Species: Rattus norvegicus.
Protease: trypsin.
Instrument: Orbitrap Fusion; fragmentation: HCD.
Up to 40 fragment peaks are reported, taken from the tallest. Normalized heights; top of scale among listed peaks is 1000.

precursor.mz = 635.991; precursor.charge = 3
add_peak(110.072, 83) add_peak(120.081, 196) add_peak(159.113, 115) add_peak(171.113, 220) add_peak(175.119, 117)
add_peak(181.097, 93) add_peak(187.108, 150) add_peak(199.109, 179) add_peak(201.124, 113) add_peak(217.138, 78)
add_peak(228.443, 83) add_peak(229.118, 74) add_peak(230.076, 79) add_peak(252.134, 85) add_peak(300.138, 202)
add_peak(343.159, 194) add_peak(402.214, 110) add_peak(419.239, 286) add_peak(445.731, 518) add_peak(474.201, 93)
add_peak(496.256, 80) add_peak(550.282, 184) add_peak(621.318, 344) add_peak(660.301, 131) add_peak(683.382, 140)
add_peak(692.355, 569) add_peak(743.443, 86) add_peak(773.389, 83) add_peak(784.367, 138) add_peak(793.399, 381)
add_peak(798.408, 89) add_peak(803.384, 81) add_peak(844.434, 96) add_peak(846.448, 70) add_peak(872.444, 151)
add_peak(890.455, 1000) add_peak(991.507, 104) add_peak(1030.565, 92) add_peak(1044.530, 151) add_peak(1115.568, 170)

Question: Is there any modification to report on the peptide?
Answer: No, none.

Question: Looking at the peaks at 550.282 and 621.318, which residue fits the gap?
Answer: The separation is 71.036, consistent with alanine (A) at residue mass 71.037.

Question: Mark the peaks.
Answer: 175.119 is y1, 419.239 is y3, 550.282 is y4, 621.318 is y5, 692.355 is y6, 793.399 is y7, 890.455 is y8, 445.731 is y8++, 991.507 is y9, 496.256 is y9++, 187.108 is b2, 660.301 is b6, 773.389 is b7, 844.434 is b8, 402.214 is y3-NH3, 872.444 is y8-H2O, 1044.530 is y10-H2O, 1115.568 is y11-H2O, 300.138 is b3-H2O, 159.113 is a2, 171.113 is internal TP-CO, 181.097 is internal TP-H2O, 199.109 is internal TP, 201.124 is internal DI-CO, 229.118 is internal DI, 230.076 is internal ND, 343.159 is internal LND, 474.201 is internal MLND, 120.081 is imm. F

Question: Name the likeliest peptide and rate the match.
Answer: VSMLNDIAATPTAAMPFR
Assignment confidence: 99%